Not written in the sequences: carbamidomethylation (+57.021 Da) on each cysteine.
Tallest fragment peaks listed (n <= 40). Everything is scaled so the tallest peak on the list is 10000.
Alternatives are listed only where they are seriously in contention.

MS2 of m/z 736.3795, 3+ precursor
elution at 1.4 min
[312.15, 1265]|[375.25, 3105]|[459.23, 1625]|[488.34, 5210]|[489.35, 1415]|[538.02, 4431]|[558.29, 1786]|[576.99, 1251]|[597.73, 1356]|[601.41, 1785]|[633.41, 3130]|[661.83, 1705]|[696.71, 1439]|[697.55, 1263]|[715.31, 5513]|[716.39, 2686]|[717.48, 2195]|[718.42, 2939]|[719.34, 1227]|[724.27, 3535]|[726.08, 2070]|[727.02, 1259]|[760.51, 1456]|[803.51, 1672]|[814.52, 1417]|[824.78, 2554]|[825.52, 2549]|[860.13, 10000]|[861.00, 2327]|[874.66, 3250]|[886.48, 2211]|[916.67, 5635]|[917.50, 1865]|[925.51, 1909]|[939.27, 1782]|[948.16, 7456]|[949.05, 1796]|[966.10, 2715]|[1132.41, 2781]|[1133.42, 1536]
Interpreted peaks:
- 375.25: y3
- 488.34: y4
- 601.41: y5
- 715.31: y6
- 814.52: y7
- 538.02: y9²⁺
- 760.51: y13²⁺
- 824.78: y14²⁺
- 874.66: y15²⁺
- 948.16: y16²⁺
- 803.51: b7
- 860.13: b15²⁺
- 916.67: b16²⁺
- 558.29: b10-H2O²⁺
- 489.35: y4+i
- 716.39: y6+i
Possible sequences: {"[Formyl]-NGIFVEDKDSPYVNLIVTR": "low, 60%"}
Precursor neutral mass: 2206.117 Da

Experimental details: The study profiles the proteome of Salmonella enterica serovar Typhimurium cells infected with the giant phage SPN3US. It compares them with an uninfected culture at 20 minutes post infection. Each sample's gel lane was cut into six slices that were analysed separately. Protease for the digest: trypsin. These spectra were measured on LTQ Orbitrap Velos. Low-resolution MS/MS; allow 0.5 m/z on fragment masses.